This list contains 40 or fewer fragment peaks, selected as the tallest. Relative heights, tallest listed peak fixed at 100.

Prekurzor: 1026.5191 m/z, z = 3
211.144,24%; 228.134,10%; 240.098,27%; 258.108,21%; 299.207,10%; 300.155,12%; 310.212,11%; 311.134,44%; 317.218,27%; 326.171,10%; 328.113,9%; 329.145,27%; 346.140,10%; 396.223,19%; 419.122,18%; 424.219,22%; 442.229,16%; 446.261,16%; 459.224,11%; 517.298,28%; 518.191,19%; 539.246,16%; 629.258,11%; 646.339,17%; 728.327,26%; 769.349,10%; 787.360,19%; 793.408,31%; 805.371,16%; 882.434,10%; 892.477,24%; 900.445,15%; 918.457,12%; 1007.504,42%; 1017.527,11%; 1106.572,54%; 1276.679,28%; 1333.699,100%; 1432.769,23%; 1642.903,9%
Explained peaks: internal PL (211.14) | internal GGI (228.13) | b2-H2O (240.10) | b2 (258.11) | y3-H2O (299.21) | internal AID (300.16) | internal PLV (310.21) | b3-H2O (311.13) | y3 (317.22) | internal DPL (326.17) | internal DDP (328.11) | b3 (329.15) | internal GMDD (419.12) | b4-H2O (424.22) | b4 (442.23) | y4 (446.26) | y5 (517.30) | b5-H2O (539.25) | y6 (646.34) | b7-H2O (787.36) | y7 (793.41) | b7 (805.37) | y8 (892.48) | b8-H2O (900.45) | b8 (918.46) | y9 (1007.50) | b9 (1017.53) | y10 (1106.57) | y12 (1276.68) | y13 (1333.70) | y14 (1432.77) | y16 (1642.90)
Proposed peptide: EQAIDFTIVGMDDPLVGGIVDVFEAEGLK
Estimated confidence: 99%
Next best: n/a
Modified residues: none; Share of listed intensity explained: 87%; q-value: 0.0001; Species: Roseburia intestinalis; Measured neutral mass: 3076.535 Da

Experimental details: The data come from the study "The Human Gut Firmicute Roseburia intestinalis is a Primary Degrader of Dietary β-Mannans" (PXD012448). Sample source (organism): Roseburia intestinalis L1-82. Experimental condition: strain: L1-82; genome: PRJNA30005; medium: YCFA with 0.5% glucose; time: mid-exponential phase. Digestion of the proteins employed trypsin. The peptide ions were fragmented by HCD; the mass spectrometer was Q Exactive.